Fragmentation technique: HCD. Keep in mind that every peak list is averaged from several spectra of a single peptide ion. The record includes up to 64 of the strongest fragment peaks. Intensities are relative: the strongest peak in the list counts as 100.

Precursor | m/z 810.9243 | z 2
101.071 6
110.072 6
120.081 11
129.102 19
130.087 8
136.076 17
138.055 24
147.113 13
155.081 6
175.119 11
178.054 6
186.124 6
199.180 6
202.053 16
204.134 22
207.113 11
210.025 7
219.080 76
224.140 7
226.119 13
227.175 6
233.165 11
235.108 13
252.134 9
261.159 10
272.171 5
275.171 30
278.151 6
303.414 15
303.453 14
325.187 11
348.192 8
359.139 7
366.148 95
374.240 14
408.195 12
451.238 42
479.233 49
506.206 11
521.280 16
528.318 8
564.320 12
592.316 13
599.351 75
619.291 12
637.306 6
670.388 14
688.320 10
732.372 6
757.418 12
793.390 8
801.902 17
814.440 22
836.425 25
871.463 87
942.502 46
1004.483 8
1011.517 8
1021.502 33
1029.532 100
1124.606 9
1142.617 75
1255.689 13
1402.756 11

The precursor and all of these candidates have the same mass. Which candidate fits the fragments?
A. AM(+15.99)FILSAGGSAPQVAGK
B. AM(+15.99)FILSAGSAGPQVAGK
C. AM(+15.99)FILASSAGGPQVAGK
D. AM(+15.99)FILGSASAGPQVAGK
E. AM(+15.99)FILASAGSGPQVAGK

Best fit: A
Per candidate, the matched b and y ions number 18 for A, 16 for B, 14 for C, 14 for D and 14 for E.

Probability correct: 99%
Explained peaks: [(101.071, "imm. Q"), (120.081, "imm. F"), (129.102, "y(1)-18"), (130.087, "y(1)-17"), (147.113, "y(1)"), (155.081, "b(2)-64"), (186.124, "y(2)-18"), (199.180, "int IL-28"), (204.134, "y(2)"), (219.080, "b(2)"), (226.119, "int PQ"), (227.175, "int IL"), (233.165, "int FI-28"), (261.159, "int FI"), (275.171, "y(3)"), (325.187, "int PQV"), (366.148, "b(3)"), (374.240, "y(4)"), (408.195, "int M(+15.99)FI"), (451.238, "a(4)"), (479.233, "b(4)"), (521.280, "int M(+15.99)FIL"), (528.318, "b(5)-64"), (564.320, "a(5)"), (592.316, "b(5)"), (599.351, "y(6)"), (670.388, "y(7)"), (732.372, "b(7)-18"), (757.418, "y(8)"), (814.440, "y(9)"), (871.463, "y(10)"), (942.502, "y(11)"), (1004.483, "b(11)-18"), (1011.517, "y(12)-18"), (1029.532, "y(12)"), (1124.606, "y(13)-18"), (1142.617, "y(13)"), (1255.689, "y(14)"), (1402.756, "y(15)")]